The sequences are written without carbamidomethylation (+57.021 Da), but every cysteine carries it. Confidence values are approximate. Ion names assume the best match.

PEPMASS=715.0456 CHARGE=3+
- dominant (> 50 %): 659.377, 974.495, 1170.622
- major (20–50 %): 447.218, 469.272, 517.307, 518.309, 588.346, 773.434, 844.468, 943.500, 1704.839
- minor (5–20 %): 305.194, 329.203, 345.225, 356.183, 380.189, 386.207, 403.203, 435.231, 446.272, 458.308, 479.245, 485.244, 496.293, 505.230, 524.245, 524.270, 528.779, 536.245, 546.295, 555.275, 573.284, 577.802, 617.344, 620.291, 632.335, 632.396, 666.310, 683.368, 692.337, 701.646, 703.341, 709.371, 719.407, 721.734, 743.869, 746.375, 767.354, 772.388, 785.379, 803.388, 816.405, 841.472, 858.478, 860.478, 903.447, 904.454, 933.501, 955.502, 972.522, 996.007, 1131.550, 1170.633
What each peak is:
  446.27 y4
  517.31 y5 +A
  588.35 y6 +A
  659.38 y7 +A
  773.43 y8 +N
  844.47 y9 +A
  972.52 y10 +Q
  1170.62 y12 +PT
  469.27 b5
  858.48 b8 +FEL
  528.78 y11-NH3++
  955.50 b9-H2O
  709.37 prec-NH3+++
  505.23 int FELD
Likeliest peptide: AGQVLFELDPTQANAAAGITR
Certainty: secure
PTMs: none | Backbone bonds with an ion: 10 of 20 | Protein match: Membrane fusion protein (MFP) family protein (rsaE, A0A0H3C6E1) | Protein's organism: Caulobacter vibrioides | Order taken from the database: A1-L5, F6-L8, P10-T11, G18-R21

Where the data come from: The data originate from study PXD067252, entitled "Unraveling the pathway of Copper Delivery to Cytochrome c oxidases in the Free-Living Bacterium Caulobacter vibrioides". Origin (species): Caulobacter vibrioides NA1000. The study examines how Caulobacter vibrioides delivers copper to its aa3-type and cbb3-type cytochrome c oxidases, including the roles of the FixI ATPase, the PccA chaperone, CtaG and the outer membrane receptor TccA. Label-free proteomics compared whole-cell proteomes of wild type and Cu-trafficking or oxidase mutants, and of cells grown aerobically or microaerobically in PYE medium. The protease here was trypsin. Data were collected on timsTOF Pro.